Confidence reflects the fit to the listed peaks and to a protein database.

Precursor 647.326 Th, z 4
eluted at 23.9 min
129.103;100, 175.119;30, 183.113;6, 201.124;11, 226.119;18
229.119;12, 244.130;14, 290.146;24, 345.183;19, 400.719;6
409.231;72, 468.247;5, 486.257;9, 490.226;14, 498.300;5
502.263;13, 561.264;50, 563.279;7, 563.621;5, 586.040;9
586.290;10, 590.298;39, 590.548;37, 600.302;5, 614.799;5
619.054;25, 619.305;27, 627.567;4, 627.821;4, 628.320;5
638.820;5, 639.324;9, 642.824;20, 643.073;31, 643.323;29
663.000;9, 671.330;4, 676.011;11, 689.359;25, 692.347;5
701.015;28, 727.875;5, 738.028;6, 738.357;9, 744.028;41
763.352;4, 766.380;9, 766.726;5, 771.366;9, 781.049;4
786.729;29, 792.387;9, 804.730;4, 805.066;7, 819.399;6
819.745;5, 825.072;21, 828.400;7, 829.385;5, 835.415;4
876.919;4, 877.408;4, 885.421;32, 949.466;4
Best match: LDKENALDRAEQAEADKKAAEDR
Chance of being right: 99%
Formula: C105H176N34O42
Calculated mass: 2585.2681 Da
Share of listed intensity explained: 75%
Backbone bonds with an ion: 16 of 22
Source protein: Tropomyosin alpha-1 chain (TPM1, P09493)
Measured neutral mass: 2585.275 Da
Residues the ladder does not order: L7-D8, R9-E11, A13-E14, A15-D16, A20-E21
Marked peaks: 409.231 y7²⁺, 561.264 y5, 744.028 y20³⁺, 590.298 y21⁴⁺, 590.548 y21⁴⁺+i, 885.421 b16²⁺, 643.073 parent-NH3⁴⁺, 175.119 y1, 643.323 parent-NH3⁴⁺+i, 786.729 y21³⁺, 701.015 y19³⁺, 619.305 y22⁴⁺+i, 619.054 y22⁴⁺, 689.359 y6, 290.146 y2, 825.072 y22³⁺, 642.824 parent-H2O⁴⁺, 345.183 y6²⁺, 490.226 y4, 244.130 int. DK, 502.263 y9²⁺, 229.119 b2, 201.124 a2, 676.011 b18³⁺, 486.257 b4, 663.000 y18³⁺, 792.387 b14²⁺, 639.324 y17³⁺, 563.279 y15³⁺, 805.066 b22³⁺+i, 400.719 y7-NH3²⁺, 819.399 b15-NH3²⁺, 692.347 b12²⁺, 628.320 b11²⁺, 600.302 b5, 468.247 b4-H2O, 835.415 y15-H2O²⁺, 949.466 b17²⁺, 671.330 b6, 804.730 b22³⁺

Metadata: Organism of origin: Homo sapiens. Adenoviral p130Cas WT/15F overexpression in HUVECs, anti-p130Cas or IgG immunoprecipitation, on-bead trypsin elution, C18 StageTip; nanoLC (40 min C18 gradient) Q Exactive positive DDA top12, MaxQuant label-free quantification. Sample details: strain: HUVEC; material: endothelial cell lysate immunoprecipitate; treatment: VEGF; time: 60 min; method: nanoLC-MS/MS Q Exactive, label-free DDA. The protease used was trypsin. The fragments were produced by HCD.